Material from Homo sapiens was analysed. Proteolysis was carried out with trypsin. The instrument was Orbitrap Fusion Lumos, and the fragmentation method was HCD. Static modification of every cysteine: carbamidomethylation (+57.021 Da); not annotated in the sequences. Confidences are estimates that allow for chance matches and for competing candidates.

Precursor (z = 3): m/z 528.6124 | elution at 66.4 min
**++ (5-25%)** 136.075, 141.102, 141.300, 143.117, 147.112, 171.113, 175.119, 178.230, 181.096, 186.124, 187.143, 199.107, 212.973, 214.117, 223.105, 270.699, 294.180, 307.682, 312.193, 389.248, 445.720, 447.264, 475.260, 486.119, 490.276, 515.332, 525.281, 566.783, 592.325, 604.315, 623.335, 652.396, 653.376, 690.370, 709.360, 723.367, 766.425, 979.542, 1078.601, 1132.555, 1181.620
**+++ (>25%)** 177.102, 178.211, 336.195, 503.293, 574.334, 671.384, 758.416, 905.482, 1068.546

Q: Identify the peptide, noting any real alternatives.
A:
1. GFPTIYFSPANK(gg)K (0.85)
2. GFPTIYFSPANKK(gg) (0.10)

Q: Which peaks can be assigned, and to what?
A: immonium Y = 136.075, y_1+ = 147.112, PT-CO internal = 171.113, a_2+ = 177.102, PT-H2O internal = 181.096, PT internal = 199.107, PTI-H2O internal = 294.180, PTI internal = 312.193, y_5++ = 336.195, y_2+ = 389.248, y_3+ = 503.293, PANK(gg) internal = 525.281, y_4+ = 574.334, y_5+ = 671.384, y_11++ = 690.370, y_6+ = 758.416, y_7+ = 905.482, y_8+ = 1068.546, y_9+ = 1181.620

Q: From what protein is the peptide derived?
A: Protein disulfide-isomerase A3 (PDIA3, P30101), residues 449 to 461.

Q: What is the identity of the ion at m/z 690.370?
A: That peak, m/z 690.370, is y_11++: the last 11 residues (PTIYFSPANKK), charge 2+.

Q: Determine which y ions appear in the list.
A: y1, y2, y3, y4, y5, y6, y7, y8, y9 and y11.

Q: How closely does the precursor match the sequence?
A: The expected m/z is 528.6121, making the error +0.6 ppm.